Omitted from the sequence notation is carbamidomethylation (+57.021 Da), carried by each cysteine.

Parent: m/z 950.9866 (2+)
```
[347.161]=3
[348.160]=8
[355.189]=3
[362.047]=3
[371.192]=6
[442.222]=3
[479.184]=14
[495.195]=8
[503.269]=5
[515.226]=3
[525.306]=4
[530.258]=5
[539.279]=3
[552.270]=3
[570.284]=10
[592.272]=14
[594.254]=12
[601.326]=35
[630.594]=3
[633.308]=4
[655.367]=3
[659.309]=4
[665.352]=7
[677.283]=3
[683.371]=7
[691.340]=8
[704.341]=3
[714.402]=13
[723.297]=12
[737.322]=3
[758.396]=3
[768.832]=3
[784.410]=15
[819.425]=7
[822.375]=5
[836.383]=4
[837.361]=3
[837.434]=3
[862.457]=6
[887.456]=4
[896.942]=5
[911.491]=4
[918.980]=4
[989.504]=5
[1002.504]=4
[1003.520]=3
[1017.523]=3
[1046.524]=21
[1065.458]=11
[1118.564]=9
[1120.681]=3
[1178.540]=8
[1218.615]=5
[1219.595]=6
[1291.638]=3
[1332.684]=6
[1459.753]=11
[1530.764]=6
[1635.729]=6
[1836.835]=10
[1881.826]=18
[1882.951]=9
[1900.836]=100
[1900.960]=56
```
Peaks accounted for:
mz,ion
371.192,b3
442.222,b4
552.270,b5-H2O
570.284,b5
601.326,y5
665.352,b6-H2O
683.371,b6
714.402,y6
784.410,b7
837.434,b8-H2O
989.504,y8
1046.524,y9
1218.615,y11
1459.753,y13
1530.764,y14
1900.960,precursor
Shortlist:
- EQLAQLTAGQM[Oxidation]LPESLR (confidence 0.99)
Modified residues: oxidation on M11 | Molecular formula: C80H137N23O28S | Monoisotopic mass: 1899.9724 Da | Intensity explained: 35% | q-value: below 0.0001 | Species: Bos taurus
Likely interfering peptide: M[Oxidation]VTM[Oxidation]VEIDQMVIDGCK/2 at m/z 950.92, with b4 495.195, y5 592.272, y6 691.340, b6 723.297, y7 822.375, b7 836.383, y9 1065.458, y10 1178.540

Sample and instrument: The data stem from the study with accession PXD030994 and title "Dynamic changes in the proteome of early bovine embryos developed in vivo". The sample was sourced from Bos taurus. The study follows proteome changes across preimplantation development of bovine embryos produced in vivo in superovulated, inseminated donor cows. Pools of embryos at successive stages (8-12 cell, morula, compact morula, blastocyst in these runs) were compared by label-free spectral counting, with pairwise comparisons between consecutive stages. Sample conditions: strain: Holstein (donor dams); material: pooled embryos; setting: developed in vivo; time: blastocyst. The peptides come from proteins digested with trypsin. Recorded on timsTOF Pro.